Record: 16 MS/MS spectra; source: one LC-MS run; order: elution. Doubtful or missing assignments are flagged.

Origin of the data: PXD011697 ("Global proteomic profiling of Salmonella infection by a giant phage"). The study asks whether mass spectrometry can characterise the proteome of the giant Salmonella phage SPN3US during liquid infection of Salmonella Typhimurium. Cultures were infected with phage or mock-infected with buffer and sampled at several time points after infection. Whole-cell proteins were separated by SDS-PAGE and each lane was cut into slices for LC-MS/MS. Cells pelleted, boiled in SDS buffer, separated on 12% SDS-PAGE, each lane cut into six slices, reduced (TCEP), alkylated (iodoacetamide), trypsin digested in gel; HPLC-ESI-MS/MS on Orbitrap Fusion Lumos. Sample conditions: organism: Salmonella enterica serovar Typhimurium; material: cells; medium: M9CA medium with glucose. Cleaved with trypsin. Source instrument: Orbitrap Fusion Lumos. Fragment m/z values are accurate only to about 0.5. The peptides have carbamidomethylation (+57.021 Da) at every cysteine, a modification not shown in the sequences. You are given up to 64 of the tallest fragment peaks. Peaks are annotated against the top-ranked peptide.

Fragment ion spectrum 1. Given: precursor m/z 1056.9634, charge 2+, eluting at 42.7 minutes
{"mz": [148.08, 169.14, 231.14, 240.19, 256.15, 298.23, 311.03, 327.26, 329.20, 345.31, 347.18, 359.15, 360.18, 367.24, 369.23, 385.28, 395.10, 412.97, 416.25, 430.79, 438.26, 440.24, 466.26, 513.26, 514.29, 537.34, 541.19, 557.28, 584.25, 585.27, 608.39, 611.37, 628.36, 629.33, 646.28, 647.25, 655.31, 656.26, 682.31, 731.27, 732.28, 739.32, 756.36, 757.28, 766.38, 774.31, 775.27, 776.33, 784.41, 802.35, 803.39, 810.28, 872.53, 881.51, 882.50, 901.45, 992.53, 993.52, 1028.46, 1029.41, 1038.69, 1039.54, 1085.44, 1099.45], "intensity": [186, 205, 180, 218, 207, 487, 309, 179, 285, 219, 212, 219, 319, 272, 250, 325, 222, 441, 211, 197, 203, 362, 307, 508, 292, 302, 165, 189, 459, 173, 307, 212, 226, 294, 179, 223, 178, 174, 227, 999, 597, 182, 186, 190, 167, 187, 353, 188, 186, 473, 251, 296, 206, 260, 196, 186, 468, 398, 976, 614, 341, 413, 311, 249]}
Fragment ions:
- 148.08: y1
- 347.18: y3
- 731.27: y7
- 802.35: y8
- 1028.46: y10
- 1099.45: y11
- 646.28: b6
- 775.27: b7
- 1085.44: b11
- 541.19: b5-H2O
- 757.28: b7-H2O
- 732.28: y7 13C
- 776.33: b7 13C
- 803.39: y8 13C
- 1029.41: y10 13C
Best hit: EATEQSQ[Deamidated]PAAAPEAPASEQAE (prob. 85%)
Modifications: deamidation on Q7; Calculated mass: 2111.9131 Da; Measured neutral mass: 2111.912 Da

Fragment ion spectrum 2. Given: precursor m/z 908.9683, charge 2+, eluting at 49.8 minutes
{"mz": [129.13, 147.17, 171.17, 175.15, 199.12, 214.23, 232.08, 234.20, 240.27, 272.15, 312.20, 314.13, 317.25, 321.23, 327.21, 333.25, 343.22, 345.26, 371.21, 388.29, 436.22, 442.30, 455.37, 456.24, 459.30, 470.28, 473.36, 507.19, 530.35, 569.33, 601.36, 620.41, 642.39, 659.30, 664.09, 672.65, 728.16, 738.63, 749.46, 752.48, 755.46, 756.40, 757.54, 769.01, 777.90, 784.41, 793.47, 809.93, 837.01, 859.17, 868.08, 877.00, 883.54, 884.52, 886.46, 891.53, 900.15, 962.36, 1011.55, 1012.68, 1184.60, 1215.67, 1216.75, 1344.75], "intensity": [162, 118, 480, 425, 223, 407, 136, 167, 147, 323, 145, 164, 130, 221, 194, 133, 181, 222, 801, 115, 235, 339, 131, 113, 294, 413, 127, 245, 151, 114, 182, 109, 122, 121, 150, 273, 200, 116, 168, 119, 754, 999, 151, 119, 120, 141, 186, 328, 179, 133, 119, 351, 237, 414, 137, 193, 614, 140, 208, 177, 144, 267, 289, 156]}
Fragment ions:
- 175.15: y1
- 388.29: y3
- 459.30: y4
- 755.46: y7
- 883.54: y8
- 1011.55: y9
- 1215.67: y11
- 1344.75: y12
- 793.47: y14 2+
- 837.01: y15 2+
- 232.08: b3
- 345.26: b4
- 473.36: b5
- 659.30: b7
- 272.15: y2-NH3
- 371.21: y3-NH3
- 569.33: y5-H2O
- 214.23: b3-H2O
- 327.21: b4-H2O
- 642.39: b7-NH3
- 317.25: a4
- 442.30: y8 2+ or y4-NH3
- 900.15: precursor-H2O 2+
Best hit: GSSLQQ[Deamidated]GFQKPAQAVNR (prob. 40%) / GSSLQQGFQKPAQ[Deamidated]AVNR (prob. 35%) / GSSLQQGFQ[Deamidated]KPAQAVNR (prob. 15%)
Measured neutral mass: 1815.922 Da

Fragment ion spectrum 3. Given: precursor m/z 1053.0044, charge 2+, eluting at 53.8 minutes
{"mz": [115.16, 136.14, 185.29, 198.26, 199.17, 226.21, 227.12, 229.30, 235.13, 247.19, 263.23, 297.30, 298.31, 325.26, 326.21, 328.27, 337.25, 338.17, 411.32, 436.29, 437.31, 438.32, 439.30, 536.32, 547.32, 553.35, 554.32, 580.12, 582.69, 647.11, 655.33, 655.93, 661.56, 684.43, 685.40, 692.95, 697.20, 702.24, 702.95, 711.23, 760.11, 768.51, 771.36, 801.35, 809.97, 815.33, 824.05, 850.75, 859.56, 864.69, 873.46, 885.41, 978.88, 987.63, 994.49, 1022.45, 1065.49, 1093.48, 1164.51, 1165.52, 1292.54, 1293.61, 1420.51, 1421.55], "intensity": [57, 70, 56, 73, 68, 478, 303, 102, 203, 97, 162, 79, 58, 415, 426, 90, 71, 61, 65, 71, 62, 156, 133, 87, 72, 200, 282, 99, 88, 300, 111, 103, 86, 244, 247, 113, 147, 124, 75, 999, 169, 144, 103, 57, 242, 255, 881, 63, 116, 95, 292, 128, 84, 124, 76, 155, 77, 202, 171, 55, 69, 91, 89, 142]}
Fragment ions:
- 247.19: y2
- 684.43: y6
- 801.35: y14 2+
- 263.23: b2
- 771.36: b7
- 885.41: b8
- 1022.45: b9
- 1093.48: b10
- 547.32: b10 2+
- 1164.51: b11
- 1293.61: b12
- 647.11: b12 2+
- 1421.55: b13
- 711.23: b13 2+
- 824.05: b15 2+
- 873.46: b16 2+
- 987.63: b18 2+
- 235.13: a2
- 136.14: Y immonium
- 1165.52: b11 13C
Best hit: VYAGNEHNHAAQ[Deamidated]QPQVLDI (prob. 55%) / VYAGNEHNHAAQQ[Deamidated]PQVLDI (prob. 40%)
Measured neutral mass: 2103.994 Da

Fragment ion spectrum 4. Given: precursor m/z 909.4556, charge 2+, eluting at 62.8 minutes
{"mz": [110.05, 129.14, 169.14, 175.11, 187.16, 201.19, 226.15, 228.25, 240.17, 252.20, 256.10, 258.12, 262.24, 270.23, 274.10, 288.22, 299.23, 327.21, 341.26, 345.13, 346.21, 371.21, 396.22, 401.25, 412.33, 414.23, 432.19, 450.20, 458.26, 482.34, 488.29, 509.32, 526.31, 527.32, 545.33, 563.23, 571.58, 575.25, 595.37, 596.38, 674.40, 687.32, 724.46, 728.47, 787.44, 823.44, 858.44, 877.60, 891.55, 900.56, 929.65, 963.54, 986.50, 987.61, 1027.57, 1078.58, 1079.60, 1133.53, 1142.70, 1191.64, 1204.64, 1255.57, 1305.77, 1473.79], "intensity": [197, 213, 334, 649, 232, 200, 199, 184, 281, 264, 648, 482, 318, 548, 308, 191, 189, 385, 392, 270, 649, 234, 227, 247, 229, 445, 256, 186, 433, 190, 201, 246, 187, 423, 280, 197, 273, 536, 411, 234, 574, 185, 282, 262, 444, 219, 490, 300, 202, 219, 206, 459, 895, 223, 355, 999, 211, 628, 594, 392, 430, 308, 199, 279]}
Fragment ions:
- 288.22: y2
- 401.25: y3
- 458.26: y4
- 595.37: y5
- 724.46: y6
- 823.44: y7
- 1027.57: y9
- 1142.70: y10
- 1255.57: y11
- 728.47: y13 2+
- 450.20: b5
- 563.23: b6
- 270.23: y2-H2O
- 258.12: b3-H2O
- 345.13: b4-H2O
- 432.19: b5-H2O
- 545.33: b6-H2O
- 175.11: y1 or b2
- 900.56: precursor-H2O 2+
- 110.05: H immonium
Best hit: SSTSSLLN[Deamidated]GM[Oxidation]VEHGLLR (prob. 99%)
Modifications: deamidation on N8 and oxidation on M10; Calculated mass: 1816.8989 Da; Measured neutral mass: 1816.897 Da

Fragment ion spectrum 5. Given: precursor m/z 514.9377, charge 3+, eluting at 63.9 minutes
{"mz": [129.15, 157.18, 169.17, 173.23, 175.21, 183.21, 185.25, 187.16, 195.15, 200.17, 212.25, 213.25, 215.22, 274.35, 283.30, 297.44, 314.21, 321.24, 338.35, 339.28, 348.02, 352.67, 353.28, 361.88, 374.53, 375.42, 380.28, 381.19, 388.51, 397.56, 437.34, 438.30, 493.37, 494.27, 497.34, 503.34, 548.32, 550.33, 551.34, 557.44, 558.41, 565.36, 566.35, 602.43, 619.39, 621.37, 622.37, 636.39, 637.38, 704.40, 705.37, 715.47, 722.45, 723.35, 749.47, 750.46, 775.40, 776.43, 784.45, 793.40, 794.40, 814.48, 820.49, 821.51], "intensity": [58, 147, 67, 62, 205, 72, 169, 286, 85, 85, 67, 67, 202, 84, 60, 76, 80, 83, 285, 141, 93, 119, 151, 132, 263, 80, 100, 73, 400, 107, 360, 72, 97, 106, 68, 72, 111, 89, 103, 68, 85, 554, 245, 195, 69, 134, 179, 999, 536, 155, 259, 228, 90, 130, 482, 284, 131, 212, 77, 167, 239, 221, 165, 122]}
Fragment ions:
- 175.21: y1
- 338.35: y2
- 437.34: y3
- 565.36: y4
- 283.30: y4 2+
- 636.39: y5
- 749.47: y6
- 820.49: y7
- 195.15: b2
- 494.27: b5
- 551.34: b6
- 622.37: b7
- 723.35: b8
- 794.40: b9
- 157.18: y1-H2O
- 321.24: y2-NH3
- 548.32: y4-NH3
- 619.39: y5-NH3
- 705.37: b8-H2O
- 776.43: b9-H2O
- 438.30: y3 13C
- 566.35: y4 13C
- 637.38: y5 13C
- 750.46: y6 13C
Best hit: GHN[Deamidated]ALGATALAQVYR (prob. 75%) / GHNALGATALAQ[Deamidated]VYR (prob. 15%)
Measured neutral mass: 1541.791 Da

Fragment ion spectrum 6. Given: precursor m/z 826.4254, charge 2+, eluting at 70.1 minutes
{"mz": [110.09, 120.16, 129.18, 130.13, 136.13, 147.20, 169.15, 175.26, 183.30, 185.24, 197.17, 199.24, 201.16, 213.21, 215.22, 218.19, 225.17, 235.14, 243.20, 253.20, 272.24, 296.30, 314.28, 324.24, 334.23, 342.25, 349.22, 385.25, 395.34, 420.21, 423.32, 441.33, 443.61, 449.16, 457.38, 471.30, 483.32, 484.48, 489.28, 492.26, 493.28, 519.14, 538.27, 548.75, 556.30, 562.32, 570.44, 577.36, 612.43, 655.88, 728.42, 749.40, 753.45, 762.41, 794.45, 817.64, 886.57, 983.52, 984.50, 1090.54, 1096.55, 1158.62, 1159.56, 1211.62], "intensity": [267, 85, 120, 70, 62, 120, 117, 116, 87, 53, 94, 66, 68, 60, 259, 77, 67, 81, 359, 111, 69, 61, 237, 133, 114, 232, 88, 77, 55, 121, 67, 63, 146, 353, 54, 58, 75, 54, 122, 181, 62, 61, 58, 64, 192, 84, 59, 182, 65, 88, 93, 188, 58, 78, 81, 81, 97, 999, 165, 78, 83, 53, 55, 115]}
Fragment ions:
- 175.26: y1
- 577.36: y4
- 749.40: y6
- 886.57: y7
- 983.52: y8
- 492.26: y8 2+
- 1096.55: y9
- 548.75: y9 2+
- 1211.62: y10
- 655.88: y11 2+
- 243.20: b2
- 342.25: b3
- 441.33: b4
- 556.30: b5
- 489.28: y3-NH3
- 483.32: y8-H2O 2+
- 225.17: b2-H2O
- 324.24: b3-H2O
- 423.32: b4-H2O
- 538.27: b5-H2O
- 215.22: a2
- 314.28: a3
- 817.64: precursor-H2O 2+
- 110.09: H immonium
- 984.50: y8 13C
Best hit: EIVVDIPHGDAW[Dioxidation]LR (prob. 85%)
Modifications: dioxidation on W12; Calculated mass: 1650.8366 Da; Measured neutral mass: 1650.836 Da

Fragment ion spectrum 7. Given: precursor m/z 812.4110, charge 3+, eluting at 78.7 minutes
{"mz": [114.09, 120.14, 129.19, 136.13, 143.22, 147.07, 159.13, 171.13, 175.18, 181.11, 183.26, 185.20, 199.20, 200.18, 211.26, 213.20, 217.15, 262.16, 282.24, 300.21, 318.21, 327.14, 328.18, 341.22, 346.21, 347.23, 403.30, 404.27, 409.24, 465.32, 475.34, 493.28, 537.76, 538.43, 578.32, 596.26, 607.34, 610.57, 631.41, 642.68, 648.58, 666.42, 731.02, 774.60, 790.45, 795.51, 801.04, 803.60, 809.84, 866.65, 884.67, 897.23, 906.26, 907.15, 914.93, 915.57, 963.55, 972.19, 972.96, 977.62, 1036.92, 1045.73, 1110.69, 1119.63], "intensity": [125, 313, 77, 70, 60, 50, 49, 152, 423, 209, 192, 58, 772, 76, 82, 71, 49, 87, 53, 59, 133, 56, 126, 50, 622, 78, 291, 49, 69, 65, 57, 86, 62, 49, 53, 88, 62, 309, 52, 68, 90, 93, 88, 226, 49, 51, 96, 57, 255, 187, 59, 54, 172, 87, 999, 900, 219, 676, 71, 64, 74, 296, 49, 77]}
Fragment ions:
- 175.18: y1
- 403.30: y3
- 631.41: y5
- 666.42: y11 2+
- 731.02: y12 2+
- 809.84: y14 2+
- 866.65: y15 2+
- 914.93: y16 2+
- 610.57: y16 3+
- 972.19: y17 2+
- 648.58: y17 3+
- 1045.73: y18 2+
- 199.20: b2
- 346.21: b3
- 493.28: b4
- 607.34: b5
- 801.04: y14-H2O 2+
- 906.26: y16-H2O 2+
- 181.11: b2-H2O
- 328.18: b3-H2O
- 475.34: b4-H2O
- 114.09: a1
- 171.13: a2
- 318.21: a3
- 465.32: a4
- 774.60: y13 2+ or b14 2+
- 120.14: F immonium
- 404.27: y3 13C
Best hit: [Acetyl]-VGFFNPIASEKEEGTRLDLDR (prob. 85%)
Modifications: acetylation on the N-terminus; Calculated mass: 2434.2129 Da; Measured neutral mass: 2434.211 Da

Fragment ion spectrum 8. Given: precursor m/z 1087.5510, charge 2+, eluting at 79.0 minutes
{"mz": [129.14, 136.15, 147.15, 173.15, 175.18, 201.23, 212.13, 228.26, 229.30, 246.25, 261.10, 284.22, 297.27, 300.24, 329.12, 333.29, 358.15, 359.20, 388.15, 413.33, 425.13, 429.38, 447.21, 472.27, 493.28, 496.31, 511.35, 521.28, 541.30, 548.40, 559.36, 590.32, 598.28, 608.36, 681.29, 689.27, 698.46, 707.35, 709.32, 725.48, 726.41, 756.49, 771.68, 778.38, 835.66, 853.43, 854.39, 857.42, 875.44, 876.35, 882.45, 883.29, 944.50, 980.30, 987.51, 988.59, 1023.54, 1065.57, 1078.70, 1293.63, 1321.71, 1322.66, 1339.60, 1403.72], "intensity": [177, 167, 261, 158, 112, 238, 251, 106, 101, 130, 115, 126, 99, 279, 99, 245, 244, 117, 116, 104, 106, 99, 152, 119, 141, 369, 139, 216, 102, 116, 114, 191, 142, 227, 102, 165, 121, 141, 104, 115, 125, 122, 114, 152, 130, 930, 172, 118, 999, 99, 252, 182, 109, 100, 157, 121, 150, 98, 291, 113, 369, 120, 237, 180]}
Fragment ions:
- 147.15: y1
- 246.25: y2
- 333.29: y3
- 496.31: y4
- 756.49: y6
- 853.43: y7
- 987.51: y17 2+
- 201.23: b2
- 559.36: b5
- 944.50: b9
- 1321.71: b12
- 129.14: y1-H2O
- 228.26: y2-H2O
- 284.22: b3-H2O
- 413.33: b4-H2O
- 541.30: b5-H2O
- 598.28: b6-H2O
- 698.46: b7-NH3
- 173.15: a2
- 1078.70: precursor-H2O 2+
- 136.15: Y immonium
- 854.39: y7 13C
- 1322.66: b12 13C
Best hit: SLTEQGVTQEIIPPYYSVK with a sodium ion in place of a proton (+21.982 Da); the site is not settled (prob. 90%)
Measured neutral mass: 2173.087 Da

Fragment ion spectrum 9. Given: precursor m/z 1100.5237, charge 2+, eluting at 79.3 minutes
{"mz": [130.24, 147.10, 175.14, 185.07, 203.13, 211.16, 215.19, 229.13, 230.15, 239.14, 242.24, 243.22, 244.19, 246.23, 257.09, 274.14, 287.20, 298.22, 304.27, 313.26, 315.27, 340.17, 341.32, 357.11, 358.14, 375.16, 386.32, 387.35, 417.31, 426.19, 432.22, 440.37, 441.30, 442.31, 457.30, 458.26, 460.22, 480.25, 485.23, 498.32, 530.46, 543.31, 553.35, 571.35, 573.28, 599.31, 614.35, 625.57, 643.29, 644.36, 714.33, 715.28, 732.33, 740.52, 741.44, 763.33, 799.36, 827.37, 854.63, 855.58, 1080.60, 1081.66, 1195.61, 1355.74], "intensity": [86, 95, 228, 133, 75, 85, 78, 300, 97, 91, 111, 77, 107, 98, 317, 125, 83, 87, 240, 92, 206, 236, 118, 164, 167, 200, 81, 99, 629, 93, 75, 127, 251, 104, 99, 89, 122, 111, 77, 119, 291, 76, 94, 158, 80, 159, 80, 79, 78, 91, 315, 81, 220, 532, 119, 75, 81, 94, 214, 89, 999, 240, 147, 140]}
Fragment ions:
- 175.14: y1
- 304.27: y2
- 417.31: y3
- 530.46: y4
- 643.29: y5
- 740.52: y6
- 854.63: y7
- 1080.60: y9
- 1195.61: y10
- 1355.74: y11
- 257.09: b2
- 358.14: b3
- 732.33: b7
- 287.20: y2-NH3
- 625.57: y5-H2O
- 239.14: b2-H2O
- 340.17: b3-H2O
- 441.30: b4-H2O
- 498.32: b5-H2O
- 714.33: b7-H2O
- 827.37: b8-H2O
- 130.24: a1
- 229.13: a2
- 715.28: b7-H2O 13C
- 741.44: y6 13C
- 855.58: y7 13C
- 1081.66: y9 13C
Best hit: [Acetyl]-DVTTGDTLCDPENPIILER (prob. 80%)
Measured neutral mass: 2199.033 Da

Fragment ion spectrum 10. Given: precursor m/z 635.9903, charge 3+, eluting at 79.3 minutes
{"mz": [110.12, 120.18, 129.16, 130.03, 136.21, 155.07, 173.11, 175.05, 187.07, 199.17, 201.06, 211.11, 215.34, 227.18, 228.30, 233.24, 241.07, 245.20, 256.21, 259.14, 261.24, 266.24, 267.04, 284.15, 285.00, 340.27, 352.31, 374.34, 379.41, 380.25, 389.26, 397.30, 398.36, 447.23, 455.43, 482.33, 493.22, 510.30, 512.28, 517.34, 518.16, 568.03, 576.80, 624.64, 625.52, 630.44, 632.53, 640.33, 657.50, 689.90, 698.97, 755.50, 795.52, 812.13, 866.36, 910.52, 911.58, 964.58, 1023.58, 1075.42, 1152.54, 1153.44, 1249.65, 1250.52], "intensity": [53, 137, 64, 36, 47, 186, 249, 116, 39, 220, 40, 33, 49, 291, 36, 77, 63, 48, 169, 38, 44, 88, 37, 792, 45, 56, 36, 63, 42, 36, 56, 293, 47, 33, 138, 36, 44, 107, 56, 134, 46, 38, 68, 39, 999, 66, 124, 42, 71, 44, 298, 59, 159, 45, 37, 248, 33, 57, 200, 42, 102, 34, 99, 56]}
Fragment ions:
- 175.05: y1
- 389.26: y3
- 517.34: y4
- 632.53: y5
- 795.52: y6
- 910.52: y7
- 1023.58: y8
- 512.28: y8 2+
- 1152.54: y9
- 576.80: y9 2+
- 1249.65: y10
- 625.52: y10 2+
- 698.97: y11 2+
- 755.50: y12 2+
- 812.13: y13 2+
- 284.15: b2
- 397.30: b3
- 199.17: b3 2+
- 510.30: b4
- 657.50: b5
- 689.90: y11-H2O 2+
- 266.24: b2-H2O
- 493.22: b4-NH3
- 640.33: b5-NH3
- 256.21: a2
- 482.33: a4
- 120.18: F immonium
- 136.21: Y immonium
- 518.16: y4 13C
- 911.58: y7 13C
- 1153.44: y9 13C
- 1250.52: y10 13C
Best hit: [Delta:H(2)C(2)]-EQIIFPEIDYDKVDR (prob. 75%)
Measured neutral mass: 1904.949 Da

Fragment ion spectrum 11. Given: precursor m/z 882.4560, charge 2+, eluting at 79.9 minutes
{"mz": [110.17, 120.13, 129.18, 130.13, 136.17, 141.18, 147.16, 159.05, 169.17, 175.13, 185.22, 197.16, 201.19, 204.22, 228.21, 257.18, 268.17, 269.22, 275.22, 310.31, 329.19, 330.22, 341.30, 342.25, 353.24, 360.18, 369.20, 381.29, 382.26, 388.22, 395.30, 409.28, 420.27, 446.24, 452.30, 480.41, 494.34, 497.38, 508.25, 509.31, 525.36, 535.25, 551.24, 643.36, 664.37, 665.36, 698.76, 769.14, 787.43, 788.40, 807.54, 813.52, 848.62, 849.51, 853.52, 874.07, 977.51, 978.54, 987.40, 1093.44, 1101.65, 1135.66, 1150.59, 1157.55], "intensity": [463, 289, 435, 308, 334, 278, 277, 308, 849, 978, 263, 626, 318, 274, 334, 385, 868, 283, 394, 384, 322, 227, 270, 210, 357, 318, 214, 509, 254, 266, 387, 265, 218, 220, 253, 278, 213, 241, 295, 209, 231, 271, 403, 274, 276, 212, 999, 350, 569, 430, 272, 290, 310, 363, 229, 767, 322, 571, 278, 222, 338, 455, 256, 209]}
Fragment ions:
- 175.13: y1
- 551.24: y4
- 664.37: y5
- 848.62: y7
- 977.51: y8
- 197.16: b2
- 369.20: b4
- 525.36: b5
- 787.43: b7
- 987.40: b9
- 494.34: b9 2+
- 420.27: y3-NH3
- 480.41: y8-H2O 2+
- 508.25: b5-NH3
- 169.17: a2
- 497.38: a5
- 120.13: F immonium
- 136.17: Y immonium
Best hit: [Delta:H(2)C(2)]-IGGDRFDEAIINYVR (prob. 85%)
Modifications: an acetaldehyde adduct on the N-terminus; Calculated mass: 1762.9002 Da; Measured neutral mass: 1762.897 Da

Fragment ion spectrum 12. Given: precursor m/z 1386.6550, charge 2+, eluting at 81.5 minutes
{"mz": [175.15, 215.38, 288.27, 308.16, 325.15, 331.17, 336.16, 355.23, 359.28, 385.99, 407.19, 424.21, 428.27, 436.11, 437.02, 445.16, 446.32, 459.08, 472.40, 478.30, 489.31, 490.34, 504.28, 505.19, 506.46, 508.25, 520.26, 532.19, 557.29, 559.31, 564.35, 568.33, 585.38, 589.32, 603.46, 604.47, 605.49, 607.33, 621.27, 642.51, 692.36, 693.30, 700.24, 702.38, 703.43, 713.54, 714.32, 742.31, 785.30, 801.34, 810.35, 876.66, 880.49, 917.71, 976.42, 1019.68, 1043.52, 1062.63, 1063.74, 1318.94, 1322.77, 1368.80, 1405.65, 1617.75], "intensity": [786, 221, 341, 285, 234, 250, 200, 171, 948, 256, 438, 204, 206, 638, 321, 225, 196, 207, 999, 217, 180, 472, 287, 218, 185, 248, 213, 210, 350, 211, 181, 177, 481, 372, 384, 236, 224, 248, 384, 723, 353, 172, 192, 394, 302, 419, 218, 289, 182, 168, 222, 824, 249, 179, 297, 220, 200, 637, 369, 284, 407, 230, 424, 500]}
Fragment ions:
- 175.15: y1
- 288.27: y2
- 359.28: y3
- 472.40: y4
- 585.38: y5
- 642.51: y6
- 713.54: y7
- 876.66: y8
- 1062.63: y10
- 1318.94: y13
- 1405.65: y14
- 1617.75: y16
- 621.27: b6
- 880.49: b8
- 568.33: y5-NH3
- 532.19: b5-H2O
- 702.38: b7-H2O
- 692.36: a7
- 1063.74: y10 13C
Best hit: LTGYDAVCM[Oxidation]QPN[Deamidated]SGAQGEYAGLLAIR (prob. 90%) / LTGYDAVCM[Oxidation]QPNSGAQGEYAGLLAIR with an M+1 precursor (prob. 5%)
Modifications: oxidation on M9 and deamidation on N12; Calculated mass: 2771.2895 Da; Measured neutral mass: 2771.295 Da

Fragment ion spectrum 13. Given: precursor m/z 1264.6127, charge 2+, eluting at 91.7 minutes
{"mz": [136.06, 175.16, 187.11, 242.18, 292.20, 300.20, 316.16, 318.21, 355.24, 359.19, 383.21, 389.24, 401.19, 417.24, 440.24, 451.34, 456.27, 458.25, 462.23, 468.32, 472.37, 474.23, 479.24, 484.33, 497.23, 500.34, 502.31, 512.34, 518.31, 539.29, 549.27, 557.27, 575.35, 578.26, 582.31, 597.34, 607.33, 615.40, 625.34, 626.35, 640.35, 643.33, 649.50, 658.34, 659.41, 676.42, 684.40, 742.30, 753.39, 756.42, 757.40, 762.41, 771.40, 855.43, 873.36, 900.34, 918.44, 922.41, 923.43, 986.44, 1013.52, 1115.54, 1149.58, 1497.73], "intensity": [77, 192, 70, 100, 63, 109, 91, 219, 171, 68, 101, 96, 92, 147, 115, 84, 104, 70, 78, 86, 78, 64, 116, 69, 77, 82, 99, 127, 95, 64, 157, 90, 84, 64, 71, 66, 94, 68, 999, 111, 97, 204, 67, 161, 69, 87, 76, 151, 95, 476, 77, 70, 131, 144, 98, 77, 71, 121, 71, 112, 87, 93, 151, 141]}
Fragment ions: no assignments
Best hit: unknown
Measured neutral mass: 2527.211 Da

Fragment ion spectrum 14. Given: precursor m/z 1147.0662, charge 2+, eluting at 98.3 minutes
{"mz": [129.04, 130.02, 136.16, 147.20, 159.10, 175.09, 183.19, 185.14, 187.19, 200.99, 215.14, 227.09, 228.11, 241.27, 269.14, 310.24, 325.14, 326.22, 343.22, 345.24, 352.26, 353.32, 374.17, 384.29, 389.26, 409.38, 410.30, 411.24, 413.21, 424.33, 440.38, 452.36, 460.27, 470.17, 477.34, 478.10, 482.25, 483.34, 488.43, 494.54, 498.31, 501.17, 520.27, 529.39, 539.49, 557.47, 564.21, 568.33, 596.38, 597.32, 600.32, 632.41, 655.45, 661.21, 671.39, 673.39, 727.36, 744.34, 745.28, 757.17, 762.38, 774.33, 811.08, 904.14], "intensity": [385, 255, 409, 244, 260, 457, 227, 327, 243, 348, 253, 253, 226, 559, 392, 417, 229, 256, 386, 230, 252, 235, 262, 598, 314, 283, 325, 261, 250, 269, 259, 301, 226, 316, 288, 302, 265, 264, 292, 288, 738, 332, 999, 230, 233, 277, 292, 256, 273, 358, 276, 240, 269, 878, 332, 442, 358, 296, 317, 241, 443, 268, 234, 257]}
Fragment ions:
- 147.20: y1
- 310.24: y2
- 520.27: y4
- 269.14: b2
- 384.29: b3
- 498.31: b4
- 661.21: b5
- 129.04: y1-H2O
- 745.28: b6-NH3
- 241.27: a2
- 744.34: b6-H2O or y6-H2O
- 762.38: b6 or y6
- 136.16: Y immonium
Best hit: [Delta:H(2)C(2)]-ELDNYTLADLVEENQPLYK (prob. 40%)
Measured neutral mass: 2292.118 Da

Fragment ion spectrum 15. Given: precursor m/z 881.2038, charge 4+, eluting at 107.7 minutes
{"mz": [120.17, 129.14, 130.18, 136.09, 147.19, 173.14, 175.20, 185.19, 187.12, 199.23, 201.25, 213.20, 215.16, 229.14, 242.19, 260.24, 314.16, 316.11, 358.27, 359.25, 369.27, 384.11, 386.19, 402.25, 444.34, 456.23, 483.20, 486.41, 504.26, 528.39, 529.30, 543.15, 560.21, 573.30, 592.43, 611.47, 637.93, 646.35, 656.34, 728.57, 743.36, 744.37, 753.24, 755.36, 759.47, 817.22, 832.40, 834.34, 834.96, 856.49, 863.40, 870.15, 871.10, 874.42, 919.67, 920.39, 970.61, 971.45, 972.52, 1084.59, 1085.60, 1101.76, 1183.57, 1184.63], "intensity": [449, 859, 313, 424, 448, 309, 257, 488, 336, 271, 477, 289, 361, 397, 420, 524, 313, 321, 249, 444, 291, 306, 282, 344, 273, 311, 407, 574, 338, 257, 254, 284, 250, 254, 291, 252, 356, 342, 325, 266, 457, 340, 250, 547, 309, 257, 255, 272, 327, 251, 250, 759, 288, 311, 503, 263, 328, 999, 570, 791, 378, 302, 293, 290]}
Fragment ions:
- 147.19: y1
- 260.24: y2
- 359.25: y3
- 646.35: y6
- 759.47: y7
- 874.42: y8
- 1101.76: y10
- 870.15: y16 2+
- 919.67: y17 2+
- 656.34: b6
- 743.36: b7
- 856.49: b8
- 971.45: b9
- 486.41: b9 2+
- 1084.59: b10
- 1183.57: b11
- 592.43: b11 2+
- 129.14: y1-H2O
- 242.19: y2-H2O
- 528.39: b5 or y5-NH3
- 136.09: Y immonium
- 972.52: b9 13C
- 1085.60: b10 13C
Best hit: KVANDQSIDLVVDANTVAYNSSDVKDITADVLK with an M+1 precursor (prob. 60%) / KVANDQSIDLVVDANTVAYN[Deamidated]SSDVKDITADVLK (prob. 15%) / KVANDQSIDLVVDAN[Deamidated]TVAYNSSDVKDITADVLK (prob. 5%)
Measured neutral mass: 3520.786 Da (M+1 peak)

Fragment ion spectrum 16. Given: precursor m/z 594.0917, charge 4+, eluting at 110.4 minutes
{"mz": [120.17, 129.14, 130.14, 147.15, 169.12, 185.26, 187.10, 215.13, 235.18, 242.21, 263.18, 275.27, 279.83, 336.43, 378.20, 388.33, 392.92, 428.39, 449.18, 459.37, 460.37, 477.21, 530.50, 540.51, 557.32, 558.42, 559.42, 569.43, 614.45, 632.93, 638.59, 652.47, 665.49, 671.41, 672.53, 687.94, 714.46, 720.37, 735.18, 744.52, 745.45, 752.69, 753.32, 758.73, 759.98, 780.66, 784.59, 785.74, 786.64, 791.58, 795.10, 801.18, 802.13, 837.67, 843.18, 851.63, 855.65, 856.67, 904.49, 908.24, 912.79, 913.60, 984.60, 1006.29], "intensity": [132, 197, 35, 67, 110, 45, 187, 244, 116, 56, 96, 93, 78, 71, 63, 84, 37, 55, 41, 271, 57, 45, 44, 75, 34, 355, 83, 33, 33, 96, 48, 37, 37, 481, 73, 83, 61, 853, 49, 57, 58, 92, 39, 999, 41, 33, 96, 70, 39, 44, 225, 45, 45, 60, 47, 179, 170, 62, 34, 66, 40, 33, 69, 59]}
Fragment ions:
- 147.15: y1
- 275.27: y2
- 388.33: y3
- 459.37: y4
- 530.50: y5
- 558.42: y10 2+
- 129.14: y1-H2O
- 720.37: b13-H2O 2+ or b7-H2O
- 460.37: y4 13C
Best hit: WGVGKPLYQDLISRTKAALQK with an M+1 precursor (prob. 85%)
Modifications: none; Calculated mass: 2371.3376 Da; Measured neutral mass: 2372.338 Da (M+1 peak)